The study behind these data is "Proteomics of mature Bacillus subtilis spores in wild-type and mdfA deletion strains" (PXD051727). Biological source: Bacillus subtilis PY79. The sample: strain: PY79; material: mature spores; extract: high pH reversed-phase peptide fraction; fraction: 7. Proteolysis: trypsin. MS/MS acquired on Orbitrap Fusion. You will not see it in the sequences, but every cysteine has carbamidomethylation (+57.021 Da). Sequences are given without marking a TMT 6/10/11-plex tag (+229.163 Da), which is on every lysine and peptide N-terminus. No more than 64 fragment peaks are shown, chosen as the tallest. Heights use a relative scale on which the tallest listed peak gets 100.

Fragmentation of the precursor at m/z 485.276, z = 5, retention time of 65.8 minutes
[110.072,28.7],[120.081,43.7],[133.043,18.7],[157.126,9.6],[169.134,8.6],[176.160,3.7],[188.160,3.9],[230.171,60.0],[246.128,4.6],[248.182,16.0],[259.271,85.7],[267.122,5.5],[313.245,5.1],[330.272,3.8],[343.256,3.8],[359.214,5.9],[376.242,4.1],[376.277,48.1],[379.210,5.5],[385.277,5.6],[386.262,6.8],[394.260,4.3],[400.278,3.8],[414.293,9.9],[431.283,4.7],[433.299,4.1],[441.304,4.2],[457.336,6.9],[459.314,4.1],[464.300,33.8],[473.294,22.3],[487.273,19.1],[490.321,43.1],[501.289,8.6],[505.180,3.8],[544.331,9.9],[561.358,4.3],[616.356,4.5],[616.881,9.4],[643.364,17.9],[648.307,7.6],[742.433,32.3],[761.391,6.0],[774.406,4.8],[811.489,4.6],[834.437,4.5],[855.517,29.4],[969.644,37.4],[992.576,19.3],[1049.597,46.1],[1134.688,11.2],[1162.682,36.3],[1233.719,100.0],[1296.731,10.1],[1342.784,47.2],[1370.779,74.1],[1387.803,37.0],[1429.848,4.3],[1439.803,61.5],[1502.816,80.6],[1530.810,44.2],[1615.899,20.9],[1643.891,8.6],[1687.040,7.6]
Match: EQVGVIHGIAHCIAFANK [0.99]
Molecular formula: C103[13C]8H178N28[15N]2O28S | Calculated mass: 2421.3357 Da | Intensity explained: 66% | Bonds covered: 15 of 17 | From protein: Enoyl-[acyl-carrier-protein] reductase [NADH] FabI (fabI, P54616) | Position in protein: 83-100 | Species: Bacillus subtilis | Neutral mass: 2421.344 Da
Explained peaks:
1233.719: b10
1502.816: a12
1370.779: b11
230.171: cleaved tag
376.277: y1
1342.784: a11
1049.597: b8
1530.810: b12
120.081: immonium F
490.321: y2
1162.682: b9
742.433: b5
855.517: b6
110.072: immonium H
473.294: y2-NH3
1615.899: a13
992.576: b7
487.273: b2
133.043: immonium C(cam)
643.364: b4
1134.688: a9
544.331: y3-NH3
1643.891: b13
359.214: b1
379.210: internal HGIA
561.358: y3